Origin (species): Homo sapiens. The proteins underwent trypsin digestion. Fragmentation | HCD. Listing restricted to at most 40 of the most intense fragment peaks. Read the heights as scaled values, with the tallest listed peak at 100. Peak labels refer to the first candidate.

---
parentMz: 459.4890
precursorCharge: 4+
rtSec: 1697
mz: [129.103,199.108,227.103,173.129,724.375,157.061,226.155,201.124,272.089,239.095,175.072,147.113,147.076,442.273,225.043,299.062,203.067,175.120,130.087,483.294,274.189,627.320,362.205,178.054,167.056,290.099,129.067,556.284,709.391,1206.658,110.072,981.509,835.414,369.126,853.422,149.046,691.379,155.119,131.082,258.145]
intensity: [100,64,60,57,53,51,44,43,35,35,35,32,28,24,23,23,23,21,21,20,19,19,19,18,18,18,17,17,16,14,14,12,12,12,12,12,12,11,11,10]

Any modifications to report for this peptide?
No, nothing to report.

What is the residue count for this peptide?
Its length is 17 residues.

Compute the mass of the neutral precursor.
1833.927 Da, from (m/z − 1.00728) × 4.

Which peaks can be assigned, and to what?
147.11 = y1 +K | 362.21 = y3 +SQ | 556.28 = y5 +GH | 627.32 = y6 +A | 724.38 = y7 +P | 853.42 = y8 +E | 981.51 = y9 +K | 1206.66 = y11 +PK | 201.12 = b2 +LS | 129.10 = y1-H2O | 130.09 = y1-NH3 | 258.15 = y2-NH3 | 835.41 = y8-H2O | 173.13 = a2 | 272.09 = int SSD-H2O | 290.10 = int SSD | 483.29 = int EPKK | 709.39 = int PEPKKE | 110.07 = immonium H

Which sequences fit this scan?
LSSDPEPKKEPAGHSQK (confidence 0.99)